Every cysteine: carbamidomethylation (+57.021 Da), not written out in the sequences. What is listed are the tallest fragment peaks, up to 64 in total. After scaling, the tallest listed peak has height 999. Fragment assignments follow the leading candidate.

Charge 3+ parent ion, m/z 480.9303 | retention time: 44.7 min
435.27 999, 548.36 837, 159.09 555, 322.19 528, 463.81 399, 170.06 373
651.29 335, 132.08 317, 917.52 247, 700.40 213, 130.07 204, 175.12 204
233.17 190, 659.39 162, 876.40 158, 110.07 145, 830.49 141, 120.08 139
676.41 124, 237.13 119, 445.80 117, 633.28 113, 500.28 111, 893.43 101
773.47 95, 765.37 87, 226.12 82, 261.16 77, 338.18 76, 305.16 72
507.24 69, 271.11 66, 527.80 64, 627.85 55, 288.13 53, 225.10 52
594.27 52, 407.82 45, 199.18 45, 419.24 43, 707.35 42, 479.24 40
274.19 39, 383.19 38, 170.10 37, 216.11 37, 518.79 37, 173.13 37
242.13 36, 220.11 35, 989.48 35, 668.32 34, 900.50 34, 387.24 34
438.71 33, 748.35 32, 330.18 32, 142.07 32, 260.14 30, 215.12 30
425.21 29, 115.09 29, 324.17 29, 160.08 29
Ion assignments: 175.12 y1, 322.19 y2, 435.27 y3, 548.36 y4, 676.41 y5, 773.47 y6, 387.24 y6++, 830.49 y7, 917.52 y8, 527.80 y9++, 627.85 y11++, 288.13 b2, 668.32 b6, 765.37 b7, 383.19 b7++, 893.43 b8, 305.16 y2-NH3, 659.39 y5-NH3, 900.50 y8-NH3, 518.79 y9-H2O++, 876.40 b8-NH3, 438.71 b8-NH3++, 989.48 b9-NH3, 260.14 a2, 225.10 int. HS, 226.12 int. PQ, 233.17 int. LF-CO, 237.13 int. VH, 261.16 int. LF, 324.17 int. VHS, 338.18 int. TVH, 110.07 Imm-H, 120.08 Imm-F, 159.09 Imm-W
Top candidate: WTVHSGPQLLFR
Match probability: 99%
Chemical formula: C68H101N19O16; Error: +1.2 ppm; Source protein: Dual specificity mitogen-activated protein kinase kinase 5 (MAP2K5, Q13163); Protein positions: 31-42; Observed mass: 1439.769 Da; Order not fixed by the main ion series: none

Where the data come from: Species sampled: Homo sapiens. MS/MS fragmentation: HCD.